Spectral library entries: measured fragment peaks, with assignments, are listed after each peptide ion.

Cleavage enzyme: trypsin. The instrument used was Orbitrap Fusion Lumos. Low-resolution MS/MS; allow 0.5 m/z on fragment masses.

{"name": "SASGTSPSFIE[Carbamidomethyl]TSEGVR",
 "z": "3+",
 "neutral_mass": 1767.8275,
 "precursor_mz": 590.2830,
 "peaks": [[159.0, 18, "b2"], [175.1, 5, "y1"], [246.1, 4, "b3"], [314.2, 4, "y3-NH3"], [315.2, 5], [324.6, 4], [331.3, 16, "y3"], [332.2, 4], [386.3, 5, "b5-H2O"], [400.2, 5], [401.2, 4], [404.2, 6, "b5"], [408.8, 6], [417.3, 5], [445.3, 7], [455.2, 7], [460.3, 12, "y4"], [473.2, 11, "b6-H2O"], [474.2, 4], [491.4, 4, "b6"], [514.5, 4], [525.4, 4], [532.4, 4], [547.4, 43, "y5"], [572.2, 5], [581.2, 5], [585.4, 4], [602.4, 4], [630.7, 9], [631.4, 10], [639.7, 18, "y11(2+)"], [640.5, 9], [648.4, 100, "y6"], [657.3, 14, "b8-H2O"], [664.4, 4], [674.7, 7], [675.3, 8, "b8"], [683.6, 5, "y12(2+)"], [688.7, 4], [690.5, 4], [732.5, 4], [741.4, 6], [745.5, 4], [759.4, 30], [768.4, 5], [777.4, 6], [786.5, 13], [797.3, 4], [804.4, 28, "b9-H2O"], [816.4, 13, "y7-H2O"], [822.4, 13, "b9"], [834.5, 100, "y7"], [887.6, 4], [899.5, 7], [917.5, 15, "b10-H2O"], [929.6, 9, "y8-H2O"], [935.4, 11, "b10"], [947.5, 35, "y8"], [1076.6, 4], [1094.6, 13, "y9"], [1163.7, 4], [1181.7, 9, "y10"], [1260.7, 5], [1278.7, 22, "y11"]]}
P(correct): 90%

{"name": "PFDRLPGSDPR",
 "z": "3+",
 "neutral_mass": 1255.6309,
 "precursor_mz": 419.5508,
 "peaks": [[158.1, 1], [175.2, 9, "y1"], [217.2, 9, "a2"], [233.2, 3], [242.2, 2], [245.2, 1], [254.2, 2, "y2-H2O"], [255.2, 5, "y2-NH3"], [258.6, 3, "b4(2+)"], [261.1, 2], [272.2, 90, "y2"], [301.4, 4], [315.4, 2], [339.2, 2], [347.2, 1], [349.8, 1], [357.2, 9], [360.3, 1], [363.6, 1], [376.2, 1], [378.4, 2], [383.2, 2], [385.2, 1], [392.2, 2], [393.0, 2], [401.2, 4], [402.2, 5], [426.9, 1], [435.9, 2, "b8(2+)"], [457.4, 2], [464.3, 3], [470.3, 1], [484.4, 2, "b9-H2O(2+)"], [487.3, 1], [493.4, 11, "b9(2+)"], [499.4, 1], [516.3, 8, "b4"], [531.4, 1], [532.4, 2], [539.5, 1], [577.4, 11], [580.5, 4, "y10(2+)"], [601.4, 4], [612.4, 1], [626.4, 9], [628.5, 2, "y6"], [629.4, 10, "b5"], [669.5, 3], [686.5, 2], [690.4, 2], [723.5, 2, "y7-H2O"], [741.4, 36, "y7"], [755.4, 1], [773.5, 1], [783.4, 3, "b7"], [790.5, 1], [816.5, 7], [852.4, 1], [870.5, 7, "b8"], [888.5, 100]]}
P(correct): 99%